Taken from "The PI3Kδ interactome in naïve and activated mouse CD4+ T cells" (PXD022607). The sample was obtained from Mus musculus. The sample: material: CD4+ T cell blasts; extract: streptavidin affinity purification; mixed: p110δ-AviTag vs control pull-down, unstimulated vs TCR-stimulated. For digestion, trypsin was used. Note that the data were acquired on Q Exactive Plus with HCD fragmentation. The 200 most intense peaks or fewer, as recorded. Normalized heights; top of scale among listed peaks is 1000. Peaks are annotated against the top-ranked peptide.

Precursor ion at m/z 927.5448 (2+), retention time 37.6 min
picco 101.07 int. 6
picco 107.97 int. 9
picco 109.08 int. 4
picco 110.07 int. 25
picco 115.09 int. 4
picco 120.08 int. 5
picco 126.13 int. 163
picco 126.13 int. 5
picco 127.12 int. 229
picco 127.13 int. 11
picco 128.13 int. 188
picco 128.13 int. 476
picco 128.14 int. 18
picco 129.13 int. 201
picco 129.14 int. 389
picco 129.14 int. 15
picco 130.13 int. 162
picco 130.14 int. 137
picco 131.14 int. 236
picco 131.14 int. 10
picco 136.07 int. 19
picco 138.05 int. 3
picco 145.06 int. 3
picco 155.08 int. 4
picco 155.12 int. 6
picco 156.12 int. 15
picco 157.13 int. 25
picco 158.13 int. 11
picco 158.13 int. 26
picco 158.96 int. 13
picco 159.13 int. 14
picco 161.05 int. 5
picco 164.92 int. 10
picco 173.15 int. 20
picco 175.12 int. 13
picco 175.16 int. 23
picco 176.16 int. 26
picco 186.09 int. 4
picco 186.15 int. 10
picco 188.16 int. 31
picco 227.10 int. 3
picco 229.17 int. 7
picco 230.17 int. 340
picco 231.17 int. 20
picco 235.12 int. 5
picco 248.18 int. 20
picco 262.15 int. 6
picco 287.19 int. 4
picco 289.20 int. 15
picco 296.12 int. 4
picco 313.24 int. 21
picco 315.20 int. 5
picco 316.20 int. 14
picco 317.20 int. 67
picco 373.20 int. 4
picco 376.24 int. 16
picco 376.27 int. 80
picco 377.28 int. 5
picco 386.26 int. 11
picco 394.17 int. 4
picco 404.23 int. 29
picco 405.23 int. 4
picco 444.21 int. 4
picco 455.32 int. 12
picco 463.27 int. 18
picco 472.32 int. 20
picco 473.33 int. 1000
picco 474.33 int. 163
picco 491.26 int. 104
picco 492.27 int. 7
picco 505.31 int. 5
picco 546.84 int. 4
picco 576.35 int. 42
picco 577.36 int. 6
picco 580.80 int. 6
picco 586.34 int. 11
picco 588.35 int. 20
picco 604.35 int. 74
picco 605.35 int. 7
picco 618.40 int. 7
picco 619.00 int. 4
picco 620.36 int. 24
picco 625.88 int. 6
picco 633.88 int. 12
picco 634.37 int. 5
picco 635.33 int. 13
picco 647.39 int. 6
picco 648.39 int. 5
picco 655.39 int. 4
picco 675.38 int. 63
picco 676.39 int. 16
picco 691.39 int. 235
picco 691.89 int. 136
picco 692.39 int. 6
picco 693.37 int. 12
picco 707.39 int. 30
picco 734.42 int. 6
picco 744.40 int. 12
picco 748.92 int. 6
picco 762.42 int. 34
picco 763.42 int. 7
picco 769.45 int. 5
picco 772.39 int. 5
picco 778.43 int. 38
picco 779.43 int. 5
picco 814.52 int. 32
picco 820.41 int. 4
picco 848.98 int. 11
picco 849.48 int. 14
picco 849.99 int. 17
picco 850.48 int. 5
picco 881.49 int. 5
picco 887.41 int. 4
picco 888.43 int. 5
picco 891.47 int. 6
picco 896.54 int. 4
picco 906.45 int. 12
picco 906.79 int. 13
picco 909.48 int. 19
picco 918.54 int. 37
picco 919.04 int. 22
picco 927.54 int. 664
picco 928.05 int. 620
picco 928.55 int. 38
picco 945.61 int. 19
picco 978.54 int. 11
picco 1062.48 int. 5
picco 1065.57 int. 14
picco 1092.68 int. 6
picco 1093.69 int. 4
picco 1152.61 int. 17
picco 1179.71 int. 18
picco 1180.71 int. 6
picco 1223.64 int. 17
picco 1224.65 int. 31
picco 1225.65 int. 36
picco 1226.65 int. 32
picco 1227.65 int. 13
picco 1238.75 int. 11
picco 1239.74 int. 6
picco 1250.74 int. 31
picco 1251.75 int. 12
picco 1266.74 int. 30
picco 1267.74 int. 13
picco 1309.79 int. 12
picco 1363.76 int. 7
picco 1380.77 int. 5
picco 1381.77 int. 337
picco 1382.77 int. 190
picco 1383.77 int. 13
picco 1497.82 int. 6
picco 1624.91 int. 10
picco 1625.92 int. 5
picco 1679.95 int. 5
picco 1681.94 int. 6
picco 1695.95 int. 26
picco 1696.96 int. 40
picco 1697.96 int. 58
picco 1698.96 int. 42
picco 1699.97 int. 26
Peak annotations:
y(1)	376.27
y(2)	473.33
y(3)	588.35
y(4)	945.61
y(5)	1092.68
y(5)^2	546.84
y(6)	1179.71
y(7)	1250.74
y(7)^2	625.88
y(10)^2	769.45
b(1)	317.20
b(2)	404.23
b(3)	491.26
b(4)	604.35
b(5)	675.38
b(6)	762.42
b(7)	909.48
b(8)	1266.74
b(8)^2	633.88
b(9)	1381.77
b(9)^2	691.39
y(2)-H2O	455.32
b(4)-H2O	586.34
b(6)-H2O	744.40
b(7)-H2O	891.47
b(9)-H2O	1363.76
a(1)	289.20
a(2)	376.24
a(3)	463.27
a(4)	576.35
a(5)	647.39
a(6)	734.42
a(7)	881.49
a(8)	1238.75
p-H2O^2	918.54
p^2	927.54
FK[TMT6plex]D internal	620.36
SFK[TMT6plex]D internal	707.39
F immonium	120.08
whole tag	230.17
tag reporter	126.13
tag reporter	126.13
tag reporter	127.12
tag reporter	127.13
tag reporter	128.13
tag reporter	128.13
tag reporter	128.14
tag reporter	129.13
tag reporter	129.14
tag reporter	129.14
tag reporter	130.13
tag reporter	130.14
tag reporter	131.14
tag reporter	131.14
whole tag iso1	231.17
y(1) iso1	377.28
b(2) iso1	405.23
y(2) iso1	474.33
b(3) iso1	492.27
a(4) iso1	577.36
b(4) iso1	605.35
b(8)^2 iso1	634.37
a(5) iso1	648.39
b(5) iso1	676.39
b(9)^2 iso1	691.89
b(9)^2 iso2	692.39
b(6) iso1	763.42
p-H2O^2 iso1	919.04
p^2 iso1	928.05
p^2 iso2	928.55
y(5) iso1	1093.69
y(6) iso1	1180.71
a(8) iso1	1239.74
y(7) iso1	1251.75
b(8) iso1	1267.74
b(9) iso1	1382.77
b(9) iso2	1383.77
Call: [TMT6plex]-SSSIASFK[TMT6plex]DPK[TMT6plex] (very high)
Modified residues: a TMT 6/10/11-plex tag on the N-terminus, a TMT 6/10/11-plex tag on K8 and a TMT 6/10/11-plex tag on K11
Error: -6.3 ppm
Intensity explained: 86%
Cleavages seen: 10 of 10
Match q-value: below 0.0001
Measured neutral mass: 1853.075 Da
Residues whose order the peaks leave open: none